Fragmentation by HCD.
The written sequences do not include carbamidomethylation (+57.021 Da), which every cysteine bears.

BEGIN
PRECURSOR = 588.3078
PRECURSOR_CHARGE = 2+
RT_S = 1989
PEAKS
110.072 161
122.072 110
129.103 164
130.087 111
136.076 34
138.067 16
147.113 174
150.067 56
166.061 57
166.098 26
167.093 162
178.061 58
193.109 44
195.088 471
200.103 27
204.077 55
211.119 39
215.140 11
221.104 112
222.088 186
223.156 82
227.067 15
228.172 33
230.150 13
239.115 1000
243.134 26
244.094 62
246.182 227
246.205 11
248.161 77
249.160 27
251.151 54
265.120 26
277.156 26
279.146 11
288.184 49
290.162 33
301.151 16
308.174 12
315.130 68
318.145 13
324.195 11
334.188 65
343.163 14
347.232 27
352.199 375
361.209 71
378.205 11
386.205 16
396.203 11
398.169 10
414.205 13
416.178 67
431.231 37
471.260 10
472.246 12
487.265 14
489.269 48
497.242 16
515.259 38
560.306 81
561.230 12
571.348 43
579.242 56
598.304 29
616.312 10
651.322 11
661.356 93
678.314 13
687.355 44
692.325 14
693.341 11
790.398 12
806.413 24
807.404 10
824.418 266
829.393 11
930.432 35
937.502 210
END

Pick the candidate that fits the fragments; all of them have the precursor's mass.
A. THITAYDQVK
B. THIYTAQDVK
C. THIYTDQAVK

B, namely THIYTAQDVK. A count of matched b and y ions gives 10 for A, 14 for B and 11 for C.

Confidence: almost certain, 99%
Peaks accounted for: 110.072 = Imm-H; 129.103 = y1-H2O; 130.087 = y1-NH3; 136.076 = Imm-Y; 147.113 = y1; 200.103 = internal AQ; 211.119 = a2; 221.104 = b2-H2O; 223.156 = internal HI-CO; 228.172 = y2-H2O; 239.115 = b2; 244.094 = internal QD; 246.182 = y2; 249.160 = internal IY-CO; 251.151 = internal HI; 265.120 = internal YT; 277.156 = internal IY; 301.151 = internal TAQ; 315.130 = internal AQD; 334.188 = b3-H2O; 343.163 = internal QDV; 352.199 = b3; 361.209 = y3; 378.205 = internal IYT; 416.178 = internal TAQD; 471.260 = y4-H2O; 472.246 = y4-NH3; 487.265 = a4; 489.269 = y4; 515.259 = b4; 560.306 = y5; 598.304 = b5-H2O; 616.312 = b5; 661.356 = y6; 687.355 = b6; 806.413 = y7-H2O; 824.418 = y7; 930.432 = b8; 937.502 = y8